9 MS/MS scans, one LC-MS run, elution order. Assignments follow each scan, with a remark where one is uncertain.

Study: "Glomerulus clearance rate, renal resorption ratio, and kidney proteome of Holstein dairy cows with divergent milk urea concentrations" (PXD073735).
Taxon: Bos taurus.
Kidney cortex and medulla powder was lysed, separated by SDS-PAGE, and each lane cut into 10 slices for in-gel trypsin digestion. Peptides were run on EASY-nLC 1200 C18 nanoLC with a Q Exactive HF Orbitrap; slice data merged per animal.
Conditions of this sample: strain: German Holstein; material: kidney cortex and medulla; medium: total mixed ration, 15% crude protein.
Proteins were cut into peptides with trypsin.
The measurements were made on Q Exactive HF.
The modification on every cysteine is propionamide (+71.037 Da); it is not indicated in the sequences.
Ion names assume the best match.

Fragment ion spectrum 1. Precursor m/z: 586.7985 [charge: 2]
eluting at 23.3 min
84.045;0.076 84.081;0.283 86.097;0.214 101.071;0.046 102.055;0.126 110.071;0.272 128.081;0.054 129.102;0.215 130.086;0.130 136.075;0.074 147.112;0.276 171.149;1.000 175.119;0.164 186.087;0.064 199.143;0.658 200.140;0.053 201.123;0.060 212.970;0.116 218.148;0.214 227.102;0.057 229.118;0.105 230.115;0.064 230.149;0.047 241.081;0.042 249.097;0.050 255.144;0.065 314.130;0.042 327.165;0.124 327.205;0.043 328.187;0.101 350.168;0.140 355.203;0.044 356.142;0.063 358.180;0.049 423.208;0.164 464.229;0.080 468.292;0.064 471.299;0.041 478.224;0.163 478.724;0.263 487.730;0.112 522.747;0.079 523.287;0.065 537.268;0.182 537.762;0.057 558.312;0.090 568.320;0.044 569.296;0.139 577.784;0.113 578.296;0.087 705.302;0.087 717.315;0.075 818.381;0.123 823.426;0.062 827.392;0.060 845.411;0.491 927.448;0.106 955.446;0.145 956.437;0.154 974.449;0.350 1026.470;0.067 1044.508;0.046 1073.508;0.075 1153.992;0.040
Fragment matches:
* 147.11 = y1
* 218.15 = y2
* 355.20 = y3
* 468.29 = y4
* 845.41 = y7
* 423.21 = y7++
* 974.45 = y8
* 487.73 = y8++
* 1073.51 = y9
* 537.27 = y9++
* 199.14 = b2
* 328.19 = b3
* 705.30 = b6
* 818.38 = b7
* 955.45 = b8
* 478.22 = b8++
* 1026.47 = b9
* 129.10 = y1-H2O
* 130.09 = y1-NH3
* 200.14 = y2-H2O
* 201.12 = y2-NH3
* 827.39 = y7-H2O
* 956.44 = y8-H2O
* 478.72 = y8-H2O++
* 171.15 = a2
* 927.45 = a8
* 577.78 = precursor-H2O++
* 227.10 = internal-EP
* 229.12 = internal-VE
* 84.05 = Imm-E-H2O
* 84.08 = Imm-K-NH3
* 86.10 = Imm-L/I
* 102.06 = Imm-E
* 110.07 = Imm-H
Assignment: VVEPEEIHAK with a sodium ion in place of a proton (+21.982 Da) (unlocalised), 0.90

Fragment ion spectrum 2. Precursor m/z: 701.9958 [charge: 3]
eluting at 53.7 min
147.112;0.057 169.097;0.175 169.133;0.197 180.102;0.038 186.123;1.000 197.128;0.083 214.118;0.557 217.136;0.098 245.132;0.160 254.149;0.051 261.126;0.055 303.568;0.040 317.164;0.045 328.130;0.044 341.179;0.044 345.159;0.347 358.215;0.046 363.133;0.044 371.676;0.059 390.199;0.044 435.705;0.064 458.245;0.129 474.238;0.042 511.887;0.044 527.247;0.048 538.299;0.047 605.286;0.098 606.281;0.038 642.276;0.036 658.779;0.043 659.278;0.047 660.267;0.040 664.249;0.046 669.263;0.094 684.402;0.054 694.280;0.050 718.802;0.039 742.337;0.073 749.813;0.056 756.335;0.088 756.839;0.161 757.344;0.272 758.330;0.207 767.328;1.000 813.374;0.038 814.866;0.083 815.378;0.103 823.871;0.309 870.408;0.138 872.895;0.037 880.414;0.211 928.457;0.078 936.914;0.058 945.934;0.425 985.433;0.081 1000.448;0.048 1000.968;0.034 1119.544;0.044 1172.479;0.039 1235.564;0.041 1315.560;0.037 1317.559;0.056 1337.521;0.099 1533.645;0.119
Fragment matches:
* 147.11 = y1
* 390.20 = y3
* 605.29 = y5
* 742.34 = y6
* 371.68 = y6++
* 813.37 = y7
* 870.41 = y8
* 435.71 = y8++
* 985.43 = y9
* 1337.52 = y13
* 669.26 = y13++
* 718.80 = y14++
* 1533.65 = y15
* 767.33 = y15++
* 823.87 = y16++
* 880.41 = y17++
* 945.93 = y18++
* 214.12 = b2
* 345.16 = b3
* 458.25 = b4
* 1119.54 = b11
* 660.27 = y13-H2O++
* 758.33 = y15-H2O++
* 814.87 = y16-H2O++
* 328.13 = b3-NH3
* 186.12 = a2
* 317.16 = a3
* 169.13 = internal-PV-CO
* 197.13 = internal-PV
* 217.14 = internal-ML-CO
* 245.13 = internal-ML
* 254.15 = internal-PVG
* 341.18 = internal-PVGS
* 358.22 = internal-MLL
Assignment: NVMLLPVGSADDGAHSQNEK plus a sodium ion in place of a proton (+21.982 Da), site not determined, 0.90

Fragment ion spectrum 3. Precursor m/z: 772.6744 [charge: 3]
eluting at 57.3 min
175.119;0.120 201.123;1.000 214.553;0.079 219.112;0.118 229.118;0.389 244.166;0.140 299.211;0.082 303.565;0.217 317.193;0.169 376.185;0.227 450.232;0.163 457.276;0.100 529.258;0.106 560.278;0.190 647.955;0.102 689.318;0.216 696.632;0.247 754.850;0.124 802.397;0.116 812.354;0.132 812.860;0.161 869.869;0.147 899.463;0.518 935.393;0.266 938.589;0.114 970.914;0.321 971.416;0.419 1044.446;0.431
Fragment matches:
* 175.12 = y1
* 317.19 = y3
* 560.28 = y5
* 689.32 = y6
* 802.40 = y7
* 899.46 = y8
* 450.23 = y8++
* 754.85 = y13++
* 812.35 = y14++
* 869.87 = y15++
* 935.39 = y16++
* 970.91 = y17++
* 1044.45 = y18++
* 696.63 = y18+++
* 229.12 = b2
* 376.19 = b3
* 201.12 = a2
* 219.11 = internal-FA
* 812.86 = y14++ isotope
* 971.42 = y17++ isotope
Assignment: DIFAMDDKSENEPIENEAAR with a sodium ion in place of a proton (+21.982 Da) (unlocalised), 0.90

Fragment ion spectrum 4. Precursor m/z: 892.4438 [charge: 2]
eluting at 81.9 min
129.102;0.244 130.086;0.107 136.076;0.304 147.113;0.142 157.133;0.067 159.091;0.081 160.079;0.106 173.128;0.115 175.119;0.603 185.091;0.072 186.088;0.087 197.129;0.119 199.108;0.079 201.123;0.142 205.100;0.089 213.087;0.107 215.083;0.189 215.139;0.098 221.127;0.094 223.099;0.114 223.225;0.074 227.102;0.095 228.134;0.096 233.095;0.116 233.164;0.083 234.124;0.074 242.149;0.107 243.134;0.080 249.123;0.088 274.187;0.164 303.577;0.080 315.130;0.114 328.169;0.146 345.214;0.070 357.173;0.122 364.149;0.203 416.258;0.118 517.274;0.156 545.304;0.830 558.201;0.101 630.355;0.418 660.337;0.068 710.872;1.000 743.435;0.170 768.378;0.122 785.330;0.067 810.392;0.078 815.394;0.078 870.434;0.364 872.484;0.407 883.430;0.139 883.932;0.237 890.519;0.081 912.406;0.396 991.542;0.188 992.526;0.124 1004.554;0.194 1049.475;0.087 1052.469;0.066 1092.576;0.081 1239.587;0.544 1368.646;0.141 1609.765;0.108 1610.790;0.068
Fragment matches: none
Assignment: no confident match

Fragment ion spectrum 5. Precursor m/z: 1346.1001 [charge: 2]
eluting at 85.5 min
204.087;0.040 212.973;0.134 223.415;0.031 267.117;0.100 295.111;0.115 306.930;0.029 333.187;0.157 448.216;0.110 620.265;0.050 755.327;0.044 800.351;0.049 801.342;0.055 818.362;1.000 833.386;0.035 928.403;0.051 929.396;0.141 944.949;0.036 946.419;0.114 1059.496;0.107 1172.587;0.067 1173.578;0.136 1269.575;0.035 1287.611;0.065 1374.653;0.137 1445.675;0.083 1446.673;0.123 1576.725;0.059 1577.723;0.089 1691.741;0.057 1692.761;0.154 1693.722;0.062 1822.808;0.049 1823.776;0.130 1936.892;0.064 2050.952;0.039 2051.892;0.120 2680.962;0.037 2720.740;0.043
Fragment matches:
* 333.19 = y3
* 448.22 = y4
* 620.27 = y6
* 818.36 = y8
* 946.42 = y9
* 1059.50 = y10
* 1172.59 = y11
* 1287.61 = y12
* 1374.65 = y13
* 1445.68 = y14
* 1576.73 = y15
* 1691.74 = y16
* 1822.81 = y17
* 295.11 = b2
* 800.35 = y8-H2O
* 801.34 = y8-NH3
* 928.40 = y9-H2O
* 929.40 = y9-NH3
* 2051.89 = b19-H2O
* 267.12 = a2
* 1446.67 = y14 isotope
* 1577.72 = y15 isotope
Assignment: M(ox)FSSGIDLMDMASDLLQPTGDDSAR via the M+2 peak, 0.85 or MFSSGIDLM(ox)DMASDLLQPTGDDSAR via the M+2 peak, 0.15

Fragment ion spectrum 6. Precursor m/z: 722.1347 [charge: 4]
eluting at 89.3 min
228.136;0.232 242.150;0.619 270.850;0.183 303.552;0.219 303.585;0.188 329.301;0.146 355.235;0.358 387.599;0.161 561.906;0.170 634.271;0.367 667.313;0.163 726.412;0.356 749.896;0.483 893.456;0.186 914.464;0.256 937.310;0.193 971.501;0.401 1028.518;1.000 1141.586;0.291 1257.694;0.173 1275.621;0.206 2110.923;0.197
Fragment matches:
* 726.41 = y6
* 914.46 = y8
* 971.50 = y9
* 1028.52 = y10
* 1141.59 = y11
* 242.15 = b2
* 355.24 = b3
* 749.90 = b13++
Assignment: IQLISNMLDKVNEMIIGGGMAFTFLK via the M+2 peak, 0.90

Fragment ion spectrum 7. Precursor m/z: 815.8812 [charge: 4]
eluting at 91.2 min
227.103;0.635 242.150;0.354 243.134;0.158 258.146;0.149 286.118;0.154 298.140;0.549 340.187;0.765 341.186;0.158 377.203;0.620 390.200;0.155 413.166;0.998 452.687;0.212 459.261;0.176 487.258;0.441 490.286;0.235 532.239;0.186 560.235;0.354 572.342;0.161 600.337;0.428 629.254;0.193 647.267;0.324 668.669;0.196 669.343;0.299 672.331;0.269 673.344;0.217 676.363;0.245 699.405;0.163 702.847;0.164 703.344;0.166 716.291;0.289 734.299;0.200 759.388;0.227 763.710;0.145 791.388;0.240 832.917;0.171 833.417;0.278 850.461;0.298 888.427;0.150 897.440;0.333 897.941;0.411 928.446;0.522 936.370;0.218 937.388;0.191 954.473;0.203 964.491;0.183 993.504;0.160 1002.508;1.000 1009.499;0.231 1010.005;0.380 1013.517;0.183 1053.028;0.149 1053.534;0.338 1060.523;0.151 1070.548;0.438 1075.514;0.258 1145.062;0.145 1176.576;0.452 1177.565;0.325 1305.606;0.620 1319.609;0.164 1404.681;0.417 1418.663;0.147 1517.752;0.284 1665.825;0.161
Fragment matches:
* 377.20 = y3
* 490.29 = y4
* 676.36 = y5
* 791.39 = y6
* 928.45 = y7
* 1075.51 = y8
* 1176.58 = y9
* 1305.61 = y10
* 1404.68 = y11
* 702.85 = y11++
* 1517.75 = y12
* 759.39 = y12++
* 832.92 = y13++
* 897.44 = y14++
* 1002.51 = y16++
* 668.67 = y16+++
* 1053.03 = y17++
* 258.15 = y2-H2O
* 888.43 = y14-H2O++
* 993.50 = y16-H2O++
* 298.14 = internal-PEA
* 340.19 = internal-PLE
* 390.20 = internal-LEF
* 413.17 = internal-PEAD
* 560.24 = internal-PEADF
* 600.34 = internal-PLEFL
* 647.27 = internal-PEADFS
* 699.41 = internal-PLEFLV
* 703.34 = y11++ isotope
* 833.42 = y13++ isotope
* 897.94 = y14++ isotope
* 1053.53 = y17++ isotope
Assignment: SM(ox)PEADFSSWTPLEFLVETFHDWITEK via the M+2 peak, 0.80 or SMPEADFSSW(ox)TPLEFLVETFHDWITEK via the M+2 peak, 0.15

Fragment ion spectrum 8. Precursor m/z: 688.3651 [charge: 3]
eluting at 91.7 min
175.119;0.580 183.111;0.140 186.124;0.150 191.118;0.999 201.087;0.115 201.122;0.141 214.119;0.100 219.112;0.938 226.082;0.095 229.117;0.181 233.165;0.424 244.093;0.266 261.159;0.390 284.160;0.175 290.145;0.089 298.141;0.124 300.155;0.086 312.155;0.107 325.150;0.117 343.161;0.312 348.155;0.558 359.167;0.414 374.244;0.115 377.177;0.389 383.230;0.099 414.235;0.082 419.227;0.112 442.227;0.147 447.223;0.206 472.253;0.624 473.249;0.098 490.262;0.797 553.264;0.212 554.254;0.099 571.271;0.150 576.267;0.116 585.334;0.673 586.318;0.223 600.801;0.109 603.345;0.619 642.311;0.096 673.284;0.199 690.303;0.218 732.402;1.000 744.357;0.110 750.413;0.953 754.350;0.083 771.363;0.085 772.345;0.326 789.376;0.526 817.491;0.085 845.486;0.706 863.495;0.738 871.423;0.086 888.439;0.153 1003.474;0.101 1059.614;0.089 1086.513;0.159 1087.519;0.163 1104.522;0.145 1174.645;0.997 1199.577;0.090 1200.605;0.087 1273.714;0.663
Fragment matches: none
Assignment: not identified

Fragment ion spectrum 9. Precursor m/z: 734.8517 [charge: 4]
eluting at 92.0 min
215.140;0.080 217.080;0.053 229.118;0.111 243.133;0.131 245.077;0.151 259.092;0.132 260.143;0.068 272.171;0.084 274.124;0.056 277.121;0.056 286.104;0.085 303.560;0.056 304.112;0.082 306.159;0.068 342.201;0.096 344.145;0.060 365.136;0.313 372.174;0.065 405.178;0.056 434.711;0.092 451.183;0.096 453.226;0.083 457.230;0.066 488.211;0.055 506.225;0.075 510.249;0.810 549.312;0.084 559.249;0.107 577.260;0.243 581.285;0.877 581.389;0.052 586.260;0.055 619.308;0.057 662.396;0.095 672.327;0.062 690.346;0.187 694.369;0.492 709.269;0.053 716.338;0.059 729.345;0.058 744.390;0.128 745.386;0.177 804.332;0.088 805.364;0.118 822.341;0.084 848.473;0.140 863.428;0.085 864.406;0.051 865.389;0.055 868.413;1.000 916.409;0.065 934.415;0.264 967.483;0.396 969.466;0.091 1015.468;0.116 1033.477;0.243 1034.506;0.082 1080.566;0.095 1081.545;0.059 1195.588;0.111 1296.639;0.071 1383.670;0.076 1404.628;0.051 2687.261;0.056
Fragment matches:
* 306.16 = y2
* 453.23 = y3
* 510.25 = y4
* 581.29 = y5
* 694.37 = y6
* 868.41 = y7
* 434.71 = y7++
* 967.48 = y8
* 1080.57 = y9
* 1195.59 = y10
* 1296.64 = y11
* 1383.67 = y12
* 405.18 = b4
* 506.23 = b5
* 577.26 = b6
* 690.35 = b7
* 805.36 = b8
* 934.42 = b9
* 1033.48 = b10
* 488.21 = b5-H2O
* 559.25 = b6-H2O
* 672.33 = b7-H2O
* 916.41 = b9-H2O
* 1015.47 = b10-H2O
* 215.14 = internal-LE-CO
* 217.08 = internal-DT
* 229.12 = internal-ID
* 243.13 = internal-LE
* 245.08 = internal-DE
* 259.09 = internal-EE
* 274.12 = internal-VC
* 286.10 = internal-STD-H2O
* 304.11 = internal-STD
* 342.20 = internal-EVL
* 344.15 = internal-DEV
* 372.17 = internal-LEE
* 451.18 = internal-FSTD
* 457.23 = internal-IDEV
Assignment: AAFDTAIDEVLEEFSTDIVCLAGFMR via the M+2 peak, 0.99